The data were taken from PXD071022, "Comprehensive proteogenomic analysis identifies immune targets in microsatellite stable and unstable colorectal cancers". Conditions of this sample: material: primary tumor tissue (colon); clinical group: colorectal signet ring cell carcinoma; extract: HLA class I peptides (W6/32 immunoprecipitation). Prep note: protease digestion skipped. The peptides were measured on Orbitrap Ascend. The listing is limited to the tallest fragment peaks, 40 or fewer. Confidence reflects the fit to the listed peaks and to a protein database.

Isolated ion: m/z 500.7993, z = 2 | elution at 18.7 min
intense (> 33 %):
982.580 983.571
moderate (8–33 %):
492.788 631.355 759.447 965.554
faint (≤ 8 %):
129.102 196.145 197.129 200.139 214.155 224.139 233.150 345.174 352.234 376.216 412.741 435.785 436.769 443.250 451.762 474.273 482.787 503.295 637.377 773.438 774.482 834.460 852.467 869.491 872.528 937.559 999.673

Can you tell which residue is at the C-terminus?
Leucine or isoleucine, i.e. L/I.

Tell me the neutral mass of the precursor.
It is 999.584 Da, since (m/z − 1.00728) × 2 gives that value.

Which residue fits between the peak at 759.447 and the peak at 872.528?
A difference of 113.081 is observed; it matches leucine or isoleucine (L/I), residue mass 113.084.

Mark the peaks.
y6 at 759.447, y5 at 631.355, b7 at 869.491, a2 at 214.155, b7-NH3 at 852.467, b2-H2O at 224.139, y4 at 503.295, y7++ at 436.769, b6-NH3++ at 376.216, y7 at 872.528, b5-NH3 at 637.377, y2 at 233.150, b3-H2O at 352.234

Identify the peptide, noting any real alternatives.
QLKQRNTL [99%]